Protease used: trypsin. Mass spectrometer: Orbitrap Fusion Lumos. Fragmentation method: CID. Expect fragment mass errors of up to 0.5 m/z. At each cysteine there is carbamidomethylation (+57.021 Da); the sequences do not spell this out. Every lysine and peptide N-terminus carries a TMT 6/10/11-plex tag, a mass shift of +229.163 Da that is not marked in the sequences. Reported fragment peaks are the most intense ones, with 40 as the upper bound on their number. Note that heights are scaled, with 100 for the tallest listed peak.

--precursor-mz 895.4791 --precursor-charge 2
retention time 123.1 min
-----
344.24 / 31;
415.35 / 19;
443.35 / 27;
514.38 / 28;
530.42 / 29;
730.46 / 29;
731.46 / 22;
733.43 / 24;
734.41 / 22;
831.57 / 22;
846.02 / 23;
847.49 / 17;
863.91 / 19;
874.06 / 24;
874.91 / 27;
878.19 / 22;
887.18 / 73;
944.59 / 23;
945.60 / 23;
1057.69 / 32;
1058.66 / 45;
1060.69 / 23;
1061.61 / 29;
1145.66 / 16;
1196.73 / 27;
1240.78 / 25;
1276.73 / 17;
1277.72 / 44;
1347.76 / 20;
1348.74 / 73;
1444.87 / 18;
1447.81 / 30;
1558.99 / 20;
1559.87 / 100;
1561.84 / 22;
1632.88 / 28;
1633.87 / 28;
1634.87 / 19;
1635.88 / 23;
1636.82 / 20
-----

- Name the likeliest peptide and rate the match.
  1. NVASETLLSLGEDGR (firm)

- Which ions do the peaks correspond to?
  y7+ = 733.43 | y10+ = 1060.69 | y12+ = 1276.73 | y13+ = 1347.76 | b1+ = 344.24 | b2+ = 443.35 | b3+ = 514.38 | b5+ = 730.46 | b6+ = 831.57 | b7+ = 944.59 | b8+ = 1057.69 | b13+ = 1558.99 | b10-NH3+ = 1240.78 | a2+ = 415.35

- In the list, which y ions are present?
  y7, y10, y12 and y13.